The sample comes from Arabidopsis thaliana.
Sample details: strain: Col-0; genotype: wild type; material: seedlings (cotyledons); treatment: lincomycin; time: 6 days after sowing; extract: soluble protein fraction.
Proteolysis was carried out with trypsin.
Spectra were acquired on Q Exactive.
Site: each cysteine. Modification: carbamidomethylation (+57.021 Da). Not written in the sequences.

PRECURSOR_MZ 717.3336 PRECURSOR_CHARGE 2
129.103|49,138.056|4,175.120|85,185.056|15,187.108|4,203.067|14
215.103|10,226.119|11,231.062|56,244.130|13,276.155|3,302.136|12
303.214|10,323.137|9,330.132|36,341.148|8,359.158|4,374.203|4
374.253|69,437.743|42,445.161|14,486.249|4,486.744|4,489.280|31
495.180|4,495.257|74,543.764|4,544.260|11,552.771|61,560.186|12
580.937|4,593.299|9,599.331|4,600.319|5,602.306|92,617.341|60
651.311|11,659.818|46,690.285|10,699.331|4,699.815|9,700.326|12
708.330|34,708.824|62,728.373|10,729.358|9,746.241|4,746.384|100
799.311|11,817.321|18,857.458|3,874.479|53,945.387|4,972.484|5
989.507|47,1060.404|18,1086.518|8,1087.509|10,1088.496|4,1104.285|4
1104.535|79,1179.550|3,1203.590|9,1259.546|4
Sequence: DDVDDKEQDAKR, 99%
Formula: C56H92N18O26
Bond coverage: 11 of 11
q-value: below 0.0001
Residues the ladder does not order: none
Fragment matches: [(175.120, "y1+"), (187.108, "internal DV-CO"), (203.067, "a2+"), (215.103, "internal DV"), (231.062, "b2+"), (244.130, "internal DK"), (302.136, "a3+"), (303.214, "y2+"), (330.132, "b3+"), (359.158, "internal DDK"), (374.253, "y3+"), (437.743, "y7++"), (445.161, "b4+"), (486.249, "y8-H2O++"), (486.744, "y8-NH3++"), (489.280, "y4+"), (495.257, "y8++"), (543.764, "y9-H2O++"), (544.260, "y9-NH3++"), (552.771, "y9++"), (560.186, "b5+"), (593.299, "y10-H2O++"), (599.331, "y5-H2O+"), (600.319, "y5-NH3+"), (602.306, "y10++"), (617.341, "y5+"), (651.311, "y11-NH3++"), (659.818, "y11++"), (708.330, "precursor-H2O++"), (708.824, "precursor-NH3++"), (728.373, "y6-H2O+"), (729.358, "y6-NH3+"), (746.384, "y6+"), (799.311, "b7-H2O+"), (817.321, "b7+"), (857.458, "y7-NH3+"), (874.479, "y7+"), (945.387, "b8+"), (972.484, "y8-NH3+"), (989.507, "y8+"), (1060.404, "b9+"), (1086.518, "y9-H2O+"), (1087.509, "y9-NH3+"), (1104.535, "y9+"), (1259.546, "b11+")]